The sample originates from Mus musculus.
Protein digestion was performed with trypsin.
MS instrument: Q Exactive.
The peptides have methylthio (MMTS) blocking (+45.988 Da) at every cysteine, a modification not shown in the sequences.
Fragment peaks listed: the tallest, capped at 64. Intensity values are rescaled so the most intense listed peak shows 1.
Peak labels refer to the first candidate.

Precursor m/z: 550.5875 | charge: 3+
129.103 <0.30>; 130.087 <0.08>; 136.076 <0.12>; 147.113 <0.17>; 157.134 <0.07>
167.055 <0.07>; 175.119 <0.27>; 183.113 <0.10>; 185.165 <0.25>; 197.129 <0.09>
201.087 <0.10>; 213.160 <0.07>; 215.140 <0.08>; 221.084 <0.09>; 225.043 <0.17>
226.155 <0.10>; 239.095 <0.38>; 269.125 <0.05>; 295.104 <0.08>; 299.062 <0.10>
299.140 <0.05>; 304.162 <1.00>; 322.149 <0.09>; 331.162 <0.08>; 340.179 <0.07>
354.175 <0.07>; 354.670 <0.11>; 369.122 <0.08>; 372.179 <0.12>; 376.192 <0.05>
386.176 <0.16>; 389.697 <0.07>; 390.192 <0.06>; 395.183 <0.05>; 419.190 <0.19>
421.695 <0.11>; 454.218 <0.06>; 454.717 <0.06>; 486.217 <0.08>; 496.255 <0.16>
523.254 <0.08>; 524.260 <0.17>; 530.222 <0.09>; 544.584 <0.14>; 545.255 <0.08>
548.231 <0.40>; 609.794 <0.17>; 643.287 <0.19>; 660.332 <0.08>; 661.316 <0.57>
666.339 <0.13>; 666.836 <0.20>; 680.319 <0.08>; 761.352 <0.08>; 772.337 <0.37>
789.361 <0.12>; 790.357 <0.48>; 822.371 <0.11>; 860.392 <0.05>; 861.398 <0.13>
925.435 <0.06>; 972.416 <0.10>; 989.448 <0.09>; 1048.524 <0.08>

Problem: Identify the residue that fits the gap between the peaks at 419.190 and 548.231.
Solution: The spacing comes out at 129.041. That corresponds to glutamate (E), residue mass 129.043.

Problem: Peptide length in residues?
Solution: Residue count: 13.

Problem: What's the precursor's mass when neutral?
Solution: From (m/z − 1.00728) × 3 we get 1648.741 Da.

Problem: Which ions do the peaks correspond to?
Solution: y1 (175.119), internal-EA (201.087), y2 (304.162), b5-NH3++ (322.149), y5++ (331.162), internal-ELE (372.179), b6-H2O++ (386.176), b6++ (395.183), y3 (419.190), b7-H2O++ (421.695), b8-H2O++ (486.217), b4-NH3 (496.255), y4-H2O (530.222), precursor-H2O+++ (544.584), y4 (548.231), b5-NH3 (643.287), y5 (661.316), y12++ (761.352), b6-NH3 (772.337), b6 (789.361), y6 (790.357), b7 (860.392), y7 (861.398), b8-CH4SO (925.435), b8-NH3 (972.416), b8 (989.448)

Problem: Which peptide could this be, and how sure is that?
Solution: QVREM(+15.99)EAELEDER
Confidence in the match: near certain

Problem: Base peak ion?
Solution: The peak at m/z 304.162 belongs to y2, i.e. the last 2 residues (ER), charge 1+.